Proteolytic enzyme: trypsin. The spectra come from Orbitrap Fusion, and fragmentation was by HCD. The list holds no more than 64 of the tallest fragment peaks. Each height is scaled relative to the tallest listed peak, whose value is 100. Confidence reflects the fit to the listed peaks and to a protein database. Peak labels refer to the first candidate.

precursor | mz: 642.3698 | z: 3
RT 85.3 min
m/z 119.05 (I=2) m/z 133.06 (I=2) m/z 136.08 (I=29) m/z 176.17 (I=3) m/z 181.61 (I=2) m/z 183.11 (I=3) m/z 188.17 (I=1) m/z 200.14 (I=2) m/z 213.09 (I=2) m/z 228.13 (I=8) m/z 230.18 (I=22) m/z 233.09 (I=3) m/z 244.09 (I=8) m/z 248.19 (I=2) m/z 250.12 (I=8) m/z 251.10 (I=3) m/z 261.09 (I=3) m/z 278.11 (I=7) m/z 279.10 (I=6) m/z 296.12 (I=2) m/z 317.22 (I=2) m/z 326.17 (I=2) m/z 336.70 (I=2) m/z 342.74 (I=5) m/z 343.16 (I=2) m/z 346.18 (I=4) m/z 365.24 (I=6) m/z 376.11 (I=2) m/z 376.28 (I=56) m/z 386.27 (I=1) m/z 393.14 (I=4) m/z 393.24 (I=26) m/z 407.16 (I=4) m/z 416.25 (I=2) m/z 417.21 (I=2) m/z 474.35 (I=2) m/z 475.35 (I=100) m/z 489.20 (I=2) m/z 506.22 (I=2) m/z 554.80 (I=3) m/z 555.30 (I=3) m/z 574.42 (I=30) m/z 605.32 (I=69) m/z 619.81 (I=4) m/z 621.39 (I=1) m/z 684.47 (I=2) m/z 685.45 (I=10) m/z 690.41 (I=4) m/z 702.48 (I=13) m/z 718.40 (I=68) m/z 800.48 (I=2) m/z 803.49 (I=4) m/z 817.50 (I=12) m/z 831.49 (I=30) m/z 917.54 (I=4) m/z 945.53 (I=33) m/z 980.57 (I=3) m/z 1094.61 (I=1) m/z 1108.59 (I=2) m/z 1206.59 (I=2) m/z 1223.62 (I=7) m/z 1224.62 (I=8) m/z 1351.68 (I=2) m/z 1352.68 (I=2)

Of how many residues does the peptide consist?
Residue count: 12.

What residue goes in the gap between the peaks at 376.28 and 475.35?
The two peaks differ by 99.07; this matches valine (V), residue mass 99.07.

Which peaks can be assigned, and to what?
136.08 -> imm. Y; 200.14 -> int(LN-CO); 213.09 -> int(PD); 228.13 -> int(LN); 244.09 -> int(DQ); 250.12 -> int(NY-CO); 251.10 -> int(YD-CO); 278.11 -> int(NY); 279.10 -> int(YD); 326.17 -> int(PDI); 343.16 -> int(DQV); 365.24 -> a1; 376.28 -> y1; 393.14 -> int(NYD); 393.24 -> b1; 407.16 -> int(YDQ); 475.35 -> y2; 506.22 -> int(LNYD); 574.42 -> y3; 605.32 -> b3; 684.47 -> y4-H2O; 685.45 -> y4-NH3; 690.41 -> a4; 702.48 -> y4; 718.40 -> b4; 800.48 -> y5-NH3; 803.49 -> a5; 817.50 -> y5; 831.49 -> b5; 917.54 -> a6; 945.53 -> b6; 980.57 -> y6; 1094.61 -> y7; 1108.59 -> b7; 1206.59 -> b8-NH3; 1223.62 -> b8; 1224.62 -> b8 13C; 1351.68 -> b9; 1352.68 -> b9 13C

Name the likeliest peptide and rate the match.
(+229.16)-YPDILNYDQVVK(+229.16), 0.99

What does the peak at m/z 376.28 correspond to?
You are looking at y1 at m/z 376.28, which corresponds to the last residue (K), charge 1+.

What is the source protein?
Anaerobic ribonucleoside-triphosphate reductase (nrdD, P28903), residues 362 to 373.